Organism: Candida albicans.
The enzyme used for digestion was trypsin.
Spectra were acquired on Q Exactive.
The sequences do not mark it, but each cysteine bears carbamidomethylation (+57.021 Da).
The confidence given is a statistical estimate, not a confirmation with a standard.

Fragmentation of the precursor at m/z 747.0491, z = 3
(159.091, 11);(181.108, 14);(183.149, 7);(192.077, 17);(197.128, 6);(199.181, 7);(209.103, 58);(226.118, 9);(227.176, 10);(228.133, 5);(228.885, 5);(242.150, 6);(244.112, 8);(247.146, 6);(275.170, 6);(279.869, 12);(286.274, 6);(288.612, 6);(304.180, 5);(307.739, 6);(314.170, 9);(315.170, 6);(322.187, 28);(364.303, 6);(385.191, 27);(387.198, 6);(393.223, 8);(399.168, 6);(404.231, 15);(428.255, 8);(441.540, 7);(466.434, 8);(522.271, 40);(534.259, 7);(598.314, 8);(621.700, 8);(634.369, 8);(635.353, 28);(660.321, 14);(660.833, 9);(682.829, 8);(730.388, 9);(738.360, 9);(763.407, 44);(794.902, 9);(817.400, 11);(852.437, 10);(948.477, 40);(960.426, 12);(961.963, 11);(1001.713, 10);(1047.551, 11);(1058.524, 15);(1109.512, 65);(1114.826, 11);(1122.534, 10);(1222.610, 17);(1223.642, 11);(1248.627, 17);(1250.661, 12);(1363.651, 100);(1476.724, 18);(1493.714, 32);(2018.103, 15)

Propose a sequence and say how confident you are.
AHLAEIQIN(deam)GGSVSDKVDWAK (prob. 0.99)

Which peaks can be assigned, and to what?
ion	m/z
y13	1363.651
b2	209.103
b7	763.407
b5	522.271
y8	948.477
b15	1493.714
b6	635.353
b3	322.187
y14	1476.724
y12	1248.627
y3	404.231
a2	181.108
y9	1047.551
Imm-W	159.091
b17-NH3++	852.437
int(LAE)	314.170
b15-H2O++	738.360
b4	393.223
int(IQ)	242.150
y3-NH3	387.198
b3-H2O	304.180

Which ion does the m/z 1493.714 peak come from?
mz=1493.714; ion=b15; description=the first 15 residues (AHLAEIQINGGSVSD), charge 1+

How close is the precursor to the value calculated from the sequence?
Expected m/z 747.0500; deviation -1.2 ppm.

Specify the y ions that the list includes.
y3, y8, y9, y12, y13 and y14.

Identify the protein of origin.
Large ribosomal subunit protein uL3 (RPL3, Q59LS1), residues 176 to 196.